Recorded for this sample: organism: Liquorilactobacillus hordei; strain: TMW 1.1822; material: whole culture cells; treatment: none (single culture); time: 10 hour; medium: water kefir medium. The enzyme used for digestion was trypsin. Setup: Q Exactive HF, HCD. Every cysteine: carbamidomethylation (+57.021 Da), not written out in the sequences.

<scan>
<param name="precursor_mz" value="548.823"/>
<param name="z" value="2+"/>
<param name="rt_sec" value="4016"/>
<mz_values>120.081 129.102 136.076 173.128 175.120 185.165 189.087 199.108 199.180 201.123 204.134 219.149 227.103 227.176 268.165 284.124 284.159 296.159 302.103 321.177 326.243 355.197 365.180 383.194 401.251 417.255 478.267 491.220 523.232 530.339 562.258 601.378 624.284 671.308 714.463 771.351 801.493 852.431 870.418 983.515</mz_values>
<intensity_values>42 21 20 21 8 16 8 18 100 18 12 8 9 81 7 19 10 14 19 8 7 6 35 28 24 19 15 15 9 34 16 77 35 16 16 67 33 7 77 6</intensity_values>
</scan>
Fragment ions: 601.378 -> y5, 365.180 -> b4-18, 530.339 -> y4, 801.493 -> y7, 383.194 -> b4, 401.251 -> y7(2+), 129.102 -> y1-18, 417.255 -> y3, 714.463 -> y6, 478.267 -> b5-18, 296.159 -> b3, 268.165 -> a3, 355.197 -> a4
Leading candidate: (pyro)-QAISLAINRK
Reliability: probable
Other contenders: n/a
Modifications: cyclisation to pyroglutamate on the N-terminus; Elemental formula: C48H85N15O14; Monoisotopic mass: 1095.6400 Da; Intensity explained: 33%; From protein: Peptide ABC transporter substrate-binding protein (BSQ49_11180, A0A3S6QWT5); Protein's organism: Liquorilactobacillus hordei; Measured neutral mass: 1095.631 Da; Residues whose order the peaks leave open: Q1-I3, N8-K10